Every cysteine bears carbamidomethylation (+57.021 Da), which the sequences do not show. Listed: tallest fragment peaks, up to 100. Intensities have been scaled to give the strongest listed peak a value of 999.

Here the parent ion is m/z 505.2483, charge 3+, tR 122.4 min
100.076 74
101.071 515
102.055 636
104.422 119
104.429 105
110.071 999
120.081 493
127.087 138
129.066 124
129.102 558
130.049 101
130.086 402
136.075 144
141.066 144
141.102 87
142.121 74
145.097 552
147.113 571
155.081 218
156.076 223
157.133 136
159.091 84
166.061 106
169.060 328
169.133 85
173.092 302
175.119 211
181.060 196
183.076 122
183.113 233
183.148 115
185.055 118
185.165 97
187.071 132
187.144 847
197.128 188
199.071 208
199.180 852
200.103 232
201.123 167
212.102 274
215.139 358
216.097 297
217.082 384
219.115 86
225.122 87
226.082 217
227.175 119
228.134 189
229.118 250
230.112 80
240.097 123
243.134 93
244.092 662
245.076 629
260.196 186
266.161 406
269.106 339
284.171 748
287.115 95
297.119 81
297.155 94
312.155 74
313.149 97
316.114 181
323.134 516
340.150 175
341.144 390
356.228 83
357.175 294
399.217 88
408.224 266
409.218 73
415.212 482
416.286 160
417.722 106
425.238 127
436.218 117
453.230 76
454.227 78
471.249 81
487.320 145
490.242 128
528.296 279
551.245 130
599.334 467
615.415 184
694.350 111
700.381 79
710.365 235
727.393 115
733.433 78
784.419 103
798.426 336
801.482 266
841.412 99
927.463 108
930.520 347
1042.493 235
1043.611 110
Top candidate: EGATLDEAQALMHK [high]
Modifications: none
Molecular formula: C63H104N18O23S
Precursor mass error: -0.8 ppm
Share of listed intensity explained: 36%
Cleavages seen: 10 of 13
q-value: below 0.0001
Protein match: Inosine-5'-monophosphate dehydrogenase (guaB, A0ABR4REA7)
Order not shown by the fragments: E1-G2, A3-L5
Marked peaks:
mz,ion
101.07,imm. Q
102.06,a1
110.07,imm. H
129.10,y1-H2O
130.09,y1-NH3
147.11,y1
169.06,b2-H2O
187.07,b2
230.11,a3
240.10,b3-H2O
266.16,y2-H2O
284.17,y2
316.11,DEA internal
341.14,b4-H2O
415.21,y3
453.23,ALMH internal
454.23,b5-H2O
528.30,y4
599.33,y5
710.37,y6-NH3
727.39,y6
798.43,y7
927.46,y8
1042.49,y9

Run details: Sampled organism(s): Bordetella bronchiseptica. The sample: material: cells; medium: Stainer-Scholte medium. Protein digestion was performed with trypsin. For these measurements the instrument was Q Exactive.